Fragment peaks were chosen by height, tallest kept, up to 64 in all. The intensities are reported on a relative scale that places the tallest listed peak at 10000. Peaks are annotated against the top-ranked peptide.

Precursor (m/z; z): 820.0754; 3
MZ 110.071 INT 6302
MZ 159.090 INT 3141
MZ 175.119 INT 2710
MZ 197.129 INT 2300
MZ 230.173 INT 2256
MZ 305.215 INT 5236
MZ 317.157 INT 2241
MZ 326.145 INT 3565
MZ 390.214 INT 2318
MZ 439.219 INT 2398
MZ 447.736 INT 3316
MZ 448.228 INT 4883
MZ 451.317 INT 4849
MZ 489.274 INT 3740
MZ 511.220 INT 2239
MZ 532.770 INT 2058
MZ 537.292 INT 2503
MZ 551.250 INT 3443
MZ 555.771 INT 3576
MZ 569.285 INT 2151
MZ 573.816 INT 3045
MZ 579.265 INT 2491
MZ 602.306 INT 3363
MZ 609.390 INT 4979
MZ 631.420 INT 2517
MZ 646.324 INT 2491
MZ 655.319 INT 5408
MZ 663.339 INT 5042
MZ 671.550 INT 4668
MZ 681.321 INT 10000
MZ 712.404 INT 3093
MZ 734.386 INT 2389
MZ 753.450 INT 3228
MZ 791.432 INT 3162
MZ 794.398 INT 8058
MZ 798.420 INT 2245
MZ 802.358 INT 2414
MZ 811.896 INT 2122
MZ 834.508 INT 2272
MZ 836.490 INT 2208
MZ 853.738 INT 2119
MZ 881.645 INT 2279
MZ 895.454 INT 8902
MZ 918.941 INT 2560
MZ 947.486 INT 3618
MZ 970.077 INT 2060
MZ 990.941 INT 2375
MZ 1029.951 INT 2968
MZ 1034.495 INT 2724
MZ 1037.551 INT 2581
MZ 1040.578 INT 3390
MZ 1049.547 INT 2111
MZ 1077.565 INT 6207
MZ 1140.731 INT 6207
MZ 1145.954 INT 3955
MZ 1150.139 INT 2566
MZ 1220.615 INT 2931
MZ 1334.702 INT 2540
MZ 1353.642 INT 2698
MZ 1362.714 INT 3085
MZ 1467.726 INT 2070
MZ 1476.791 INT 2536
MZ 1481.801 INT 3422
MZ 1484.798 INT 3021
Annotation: 175.119 is y1; 305.215 is tag ion; 390.214 is y4; 489.274 is y5; 602.306 is y13-17(2+); 646.324 is y7-17; 663.339 is y7; 681.321 is b3; 734.386 is y8; 794.398 is b4; 895.454 is b5; 1220.615 is y13
Putative peptide: (+304.21)-C(+57.02)SELTQSQASLQSASSVGSAR 0.90
Modified residues: a TMTpro tag on the N-terminus and carbamidomethylation on C1; Molecular formula: C92[13C]7H169N29[15N]2O39S; Theoretical neutral mass: 2457.2090 Da; Precursor mass error: -1.9 ppm; Bond coverage: 9 of 20; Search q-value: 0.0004; From protein: ATP-binding cassette sub-family A member 2 (ABCA2, Q9BZC7); Observed mass: 2457.204 Da; Order taken from the database: C1-E3, Q6-Q8, A9-S13, G18-A20

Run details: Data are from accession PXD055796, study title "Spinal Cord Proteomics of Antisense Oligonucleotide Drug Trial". The sample was obtained from Homo sapiens. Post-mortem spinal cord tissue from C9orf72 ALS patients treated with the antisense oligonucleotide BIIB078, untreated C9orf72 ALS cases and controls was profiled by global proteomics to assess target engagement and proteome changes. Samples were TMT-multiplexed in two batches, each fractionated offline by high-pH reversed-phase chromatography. Protease: trypsin. Spectra from Orbitrap Astral, fragmentation method HCD.